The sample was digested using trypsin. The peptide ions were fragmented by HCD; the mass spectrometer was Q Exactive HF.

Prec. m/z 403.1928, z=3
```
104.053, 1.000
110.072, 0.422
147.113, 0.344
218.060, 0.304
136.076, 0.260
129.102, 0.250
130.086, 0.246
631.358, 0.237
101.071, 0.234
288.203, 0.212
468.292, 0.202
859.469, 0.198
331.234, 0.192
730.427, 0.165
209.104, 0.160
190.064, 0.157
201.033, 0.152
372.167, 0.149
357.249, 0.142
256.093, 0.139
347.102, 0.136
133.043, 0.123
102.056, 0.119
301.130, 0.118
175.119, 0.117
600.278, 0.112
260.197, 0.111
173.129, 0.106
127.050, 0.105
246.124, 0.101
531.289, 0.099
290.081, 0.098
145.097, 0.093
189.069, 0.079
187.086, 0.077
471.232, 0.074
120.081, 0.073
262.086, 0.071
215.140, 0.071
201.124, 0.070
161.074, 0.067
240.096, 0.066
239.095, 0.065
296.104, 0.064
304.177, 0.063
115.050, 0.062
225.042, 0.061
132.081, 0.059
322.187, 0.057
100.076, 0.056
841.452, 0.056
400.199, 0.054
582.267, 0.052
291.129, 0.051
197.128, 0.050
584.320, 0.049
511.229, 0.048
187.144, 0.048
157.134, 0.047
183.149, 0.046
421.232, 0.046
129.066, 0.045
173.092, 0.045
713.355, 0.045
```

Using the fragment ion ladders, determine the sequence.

The precursor at m/z 403.1928 with charge 3+ has a neutral mass of 1206.557 Da.

The y-ion series, read from the C-terminus, with a start of 19.018 (water plus a proton):
y1 147.113: +128.095 = K
y2 260.197: +113.084 = L/I
y3 331.234: +71.037 = A
y4 468.292: +137.058 = H
y5 631.358: +163.066 = Y
y6 730.427: +99.069 = V
y7 859.469: +129.042 = E
How far from the last y ion to MH+? 348.09 = residues not identified by this step

What the steps support is [348.09]EVYHALK; they leave the rest open. Mass does not tell L from I, so L stands for either.

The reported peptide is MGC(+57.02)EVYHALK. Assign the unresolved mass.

- MGC(+57.02): calculated 348.093, observed 348.09
Whole peptide: calculated 1206.553 Da, measured 1206.557.

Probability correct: 0.99
Assignments: 102.06 E immonium; 104.05 M immonium; 110.07 H immonium; 129.10 y1-H2O; 130.09 y1-NH3; 133.04 C(cam) immonium; 136.08 Y immonium; 147.11 y1; 161.07 a2; 189.07 b2; 190.06 int(GC(+57.02)-CO); 209.10 int(HA); 218.06 int(GC(+57.02)); 260.20 y2; 262.09 int(C(+57.02)E-CO); 290.08 int(C(+57.02)E); 301.13 int(YH); 322.19 int(HAL); 331.23 y3; 347.10 int(GC(+57.02)E); 372.17 int(YHA); 400.20 int(VYH); 421.23 y7-H2O^2+; 468.29 y4; 471.23 int(VYHA); 631.36 y5; 730.43 y6; 841.45 y7-H2O; 859.47 y7